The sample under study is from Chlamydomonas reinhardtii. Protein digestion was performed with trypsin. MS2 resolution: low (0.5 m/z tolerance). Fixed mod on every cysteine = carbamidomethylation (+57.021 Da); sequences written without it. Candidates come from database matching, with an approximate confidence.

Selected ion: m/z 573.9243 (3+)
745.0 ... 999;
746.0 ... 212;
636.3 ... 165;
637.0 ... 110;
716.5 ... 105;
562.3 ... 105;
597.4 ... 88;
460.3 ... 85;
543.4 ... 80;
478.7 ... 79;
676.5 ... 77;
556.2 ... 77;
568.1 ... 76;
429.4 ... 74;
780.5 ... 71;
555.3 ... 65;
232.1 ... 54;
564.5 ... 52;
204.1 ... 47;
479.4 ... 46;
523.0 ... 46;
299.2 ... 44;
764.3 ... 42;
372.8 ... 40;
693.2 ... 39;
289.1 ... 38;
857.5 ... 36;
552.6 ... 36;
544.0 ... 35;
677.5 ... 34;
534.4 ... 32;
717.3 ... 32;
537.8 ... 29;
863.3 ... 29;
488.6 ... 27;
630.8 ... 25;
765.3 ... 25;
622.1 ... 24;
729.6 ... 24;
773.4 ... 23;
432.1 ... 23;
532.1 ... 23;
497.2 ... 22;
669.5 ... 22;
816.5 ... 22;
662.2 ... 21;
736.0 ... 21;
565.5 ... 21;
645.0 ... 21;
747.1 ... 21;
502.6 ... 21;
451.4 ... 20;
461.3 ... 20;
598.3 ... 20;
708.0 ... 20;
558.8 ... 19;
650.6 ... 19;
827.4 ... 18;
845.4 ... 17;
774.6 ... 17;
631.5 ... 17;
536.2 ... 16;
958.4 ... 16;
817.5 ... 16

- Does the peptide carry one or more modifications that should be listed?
  No, there is none to report.

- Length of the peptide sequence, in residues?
  Residues: 14.

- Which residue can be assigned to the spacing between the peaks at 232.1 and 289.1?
  They sit 57.0 apart, and that matches glycine (G) (residue mass 57.0).

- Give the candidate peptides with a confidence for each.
  CAGCWEVLFHGLDR
Probability: 99%

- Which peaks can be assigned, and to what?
  204.1 a2
232.1 b2
289.1 b3
429.4 y7++
460.3 y4
461.3 y4 iso1
543.4 y9++
562.3 b9++
597.4 y5
598.3 y5 iso1
630.8 b10++
636.3 y10++
716.5 y11++
745.0 y12++
764.3 b6
765.3 b6 iso1
773.4 b13++
780.5 y13++
857.5 y7
863.3 b7

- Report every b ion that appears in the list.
  b2, b3, b6, b7, b9, b10 and b13.

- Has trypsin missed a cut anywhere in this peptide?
  No site was missed.

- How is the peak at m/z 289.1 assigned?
  The signal at m/z 289.1 corresponds to b3, namely the first 3 residues (CAG), charge 1+.

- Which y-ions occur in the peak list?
  y4, y5, y7, y9, y10, y11, y12 and y13.